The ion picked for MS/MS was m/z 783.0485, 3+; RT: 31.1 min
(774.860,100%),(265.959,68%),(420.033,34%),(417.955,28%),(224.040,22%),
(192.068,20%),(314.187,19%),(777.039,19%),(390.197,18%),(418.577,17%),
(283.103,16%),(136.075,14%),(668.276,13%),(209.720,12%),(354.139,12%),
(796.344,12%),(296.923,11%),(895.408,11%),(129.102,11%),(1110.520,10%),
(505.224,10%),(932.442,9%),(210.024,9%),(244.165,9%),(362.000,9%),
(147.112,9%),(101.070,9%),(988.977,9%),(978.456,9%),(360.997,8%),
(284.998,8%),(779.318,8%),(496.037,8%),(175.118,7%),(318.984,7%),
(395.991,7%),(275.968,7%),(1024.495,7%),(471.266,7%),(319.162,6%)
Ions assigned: prec-H2O+++ at 777.039, y4+ at 390.197, b3-NH3+ at 283.103, imm. Y at 136.075, b4-NH3+ at 354.139, y7+ at 796.344, y8+ at 895.408, y1-H2O+ at 129.102, y5+ at 505.224, y16++ at 932.442, y1+ at 147.112, a1+ at 101.070, y17++ at 988.977, b9-NH3+ at 978.456, y7-NH3+ at 779.318, y18++ at 1024.495, y3+ at 319.162
Candidate: QGNAIERPEIESQVQYDAGDK (prob. 90%)
Molecular formula: C98H155N29O38
Explained intensity: 30%
Backbone bonds with an ion: 9 of 20
Precursor neutral mass: 2346.124 Da

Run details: Digested with trypsin. The mass spectrometer used for acquisition was Q Exactive HF.